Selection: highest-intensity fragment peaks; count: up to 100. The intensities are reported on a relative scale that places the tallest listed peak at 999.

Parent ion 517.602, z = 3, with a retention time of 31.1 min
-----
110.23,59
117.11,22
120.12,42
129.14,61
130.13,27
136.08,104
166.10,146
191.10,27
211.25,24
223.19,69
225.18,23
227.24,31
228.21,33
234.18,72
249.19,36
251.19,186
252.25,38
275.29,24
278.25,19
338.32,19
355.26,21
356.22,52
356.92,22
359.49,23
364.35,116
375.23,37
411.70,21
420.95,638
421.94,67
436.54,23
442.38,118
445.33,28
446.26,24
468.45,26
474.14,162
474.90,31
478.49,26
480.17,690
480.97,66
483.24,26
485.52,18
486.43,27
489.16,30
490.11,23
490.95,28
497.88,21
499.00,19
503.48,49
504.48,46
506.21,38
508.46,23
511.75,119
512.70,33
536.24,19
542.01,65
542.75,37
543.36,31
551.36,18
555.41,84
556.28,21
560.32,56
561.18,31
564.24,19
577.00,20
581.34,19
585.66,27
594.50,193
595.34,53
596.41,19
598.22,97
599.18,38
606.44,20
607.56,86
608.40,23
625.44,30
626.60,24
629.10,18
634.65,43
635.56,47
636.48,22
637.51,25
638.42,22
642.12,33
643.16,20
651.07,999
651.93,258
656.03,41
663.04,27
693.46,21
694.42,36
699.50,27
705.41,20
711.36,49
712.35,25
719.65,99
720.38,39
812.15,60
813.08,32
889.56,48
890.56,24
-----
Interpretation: IHSEEDERPIGRL [99%]
Modifications: none; Molecular formula: C65H107N21O23; Share of listed intensity explained: 48%; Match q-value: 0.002; Peptide ends: one end was not made by the enzyme; Order not shown by the fragments: E4-R8, P9-L13
Fragment annotation: 223.19 = a2, 251.19 = b2, 420.95 = y7²⁺ or b7²⁺, 474.14 = b12³⁺ or y12-H2O³⁺, 480.17 = y12³⁺, 511.75 = prec-H2O³⁺, 555.41 = y5, 556.28 = y5 iso1, 598.22 = y10-H2O²⁺, 607.56 = y10²⁺, 651.07 = y11²⁺, 719.65 = y12²⁺

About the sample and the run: The proteins were cleaved with trypsin. Spectra from Orbitrap Fusion, fragmentation method HCD. Fragments were measured at unit resolution, so match them within 0.5 m/z.